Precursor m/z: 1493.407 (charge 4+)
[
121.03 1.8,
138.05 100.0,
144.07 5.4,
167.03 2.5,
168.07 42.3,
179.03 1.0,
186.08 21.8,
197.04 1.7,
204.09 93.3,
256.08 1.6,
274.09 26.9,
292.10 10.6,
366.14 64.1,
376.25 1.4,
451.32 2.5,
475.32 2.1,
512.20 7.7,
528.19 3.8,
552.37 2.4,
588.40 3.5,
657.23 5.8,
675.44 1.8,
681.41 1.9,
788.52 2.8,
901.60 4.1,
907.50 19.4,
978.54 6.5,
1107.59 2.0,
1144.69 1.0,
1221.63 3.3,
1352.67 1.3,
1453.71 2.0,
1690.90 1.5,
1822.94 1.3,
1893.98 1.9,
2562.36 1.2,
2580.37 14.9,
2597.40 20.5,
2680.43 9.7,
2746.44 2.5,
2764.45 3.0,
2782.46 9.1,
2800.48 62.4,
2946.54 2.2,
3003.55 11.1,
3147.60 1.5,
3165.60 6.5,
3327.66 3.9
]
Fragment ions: 451.32 y1 +K(+304.21), 552.37 y2 +T, 681.41 y3 +E, 907.50 y5 +PE, 978.54 y6 +A, 1107.59 y7 +E, 1221.63 y8 +N, 1352.67 y9 +M, 1453.71 y10 +T, 376.25 b1 +(+304.21)-A, 475.32 b2 +V, 588.40 b3 +I, 675.44 b4 +S, 788.52 b5 +L, 901.60 b6 +L, 1144.69 b8 +NE, 1690.90 b13, 138.05 ox HexNAc fragment, 144.07 ox HexNAc fragment, 168.07 ox HexNAc-2H2O, 186.08 ox HexNAc-H2O, 204.09 ox HexNAc, 274.09 ox NeuAc-H2O, 292.10 ox NeuAc, 366.14 ox HexHexNAc, 512.20 ox HexHexNAcFuc, 528.19 ox Hex2HexNAc, 657.23 ox HexHexNAcNeuAc, 2597.40 Y0, 2800.48 Y1, 2946.54 Y1+Fuc, 3003.55 Y2, 3165.60 Y3, 3327.66 Y4
Assignment: (+304.21)-AVISLLN(+3372.19)ETMNEAPEETK(+304.21) picked at isotope +1
Certainty: 90%
PTMs: a TMTpro tag on the N-terminus, an N-glycan of composition HexNAc6Hex7Fuc1NeuAc3 on N7 and a TMTpro tag on K18
Chemical formula: C229[13C]14H400N32[15N]4O131S
Explained intensity: 91%
Order not fixed by the main ion series: N7-E8, P14-E15

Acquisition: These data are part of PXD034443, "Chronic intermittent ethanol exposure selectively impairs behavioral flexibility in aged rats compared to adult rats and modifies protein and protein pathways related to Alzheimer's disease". The sample material stems from Rattus norvegicus. The sample: material: hippocampus; time: aged (70 weeks old at start); tmt mix: ethanol gavage and water gavage rats; fraction: 20. The sample was digested using trypsin. Instrument used: Q Exactive HF.